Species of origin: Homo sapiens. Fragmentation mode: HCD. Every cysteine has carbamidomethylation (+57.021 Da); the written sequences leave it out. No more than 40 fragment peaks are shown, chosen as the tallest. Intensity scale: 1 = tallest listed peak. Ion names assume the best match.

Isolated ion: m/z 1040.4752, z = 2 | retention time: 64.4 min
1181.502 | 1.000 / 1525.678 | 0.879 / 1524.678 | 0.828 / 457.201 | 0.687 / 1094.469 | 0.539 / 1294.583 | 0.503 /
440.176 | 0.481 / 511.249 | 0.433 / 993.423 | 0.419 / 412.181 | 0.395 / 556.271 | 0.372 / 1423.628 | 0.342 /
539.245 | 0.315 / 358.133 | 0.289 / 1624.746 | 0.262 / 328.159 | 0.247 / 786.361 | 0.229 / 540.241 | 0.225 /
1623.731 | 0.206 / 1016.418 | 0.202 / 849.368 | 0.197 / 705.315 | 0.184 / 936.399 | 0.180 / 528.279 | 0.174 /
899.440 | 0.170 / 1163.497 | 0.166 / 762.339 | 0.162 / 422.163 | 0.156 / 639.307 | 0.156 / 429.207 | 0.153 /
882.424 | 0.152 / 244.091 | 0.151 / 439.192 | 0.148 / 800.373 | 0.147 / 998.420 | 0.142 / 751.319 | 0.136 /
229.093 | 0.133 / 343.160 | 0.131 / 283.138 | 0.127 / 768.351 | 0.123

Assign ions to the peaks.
{"y6+": 705.32, "y7+": 762.34, "y8+": 849.37, "y9+": 936.40, "y10+": 993.42, "y11+": 1094.47, "y12+": 1181.50, "y13+": 1294.58, "y14+": 1423.63, "y15+": 1524.68, "y16+": 1623.73, "b4+": 328.16, "b5+": 457.20, "b6+": 556.27, "b8+": 786.36, "b9+": 899.44, "y12-H2O+": 1163.50, "b5-H2O+": 439.19, "b5-NH3+": 440.18, "b6-NH3+": 539.25, "b7-H2O+": 639.31, "b8-H2O+": 768.35, "b9-NH3+": 882.42, "a5+": 429.21, "a6+": 528.28, "int(GGN)": 229.09, "int(NE)": 244.09, "int(NEV)": 343.16, "int(GGNE)": 358.13, "y15+ isotope": 1525.68, "y16+ isotope": 1624.75}

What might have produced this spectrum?
VGGNEVTELSTGSSGHDSSLF - very strong, 99%

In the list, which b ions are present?
b4, b5, b6, b8 and b9.

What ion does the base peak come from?
m/z: 1181.502 | Ion: y12+ | Description: the last 12 residues (STGSSGHDSSLF), charge 1+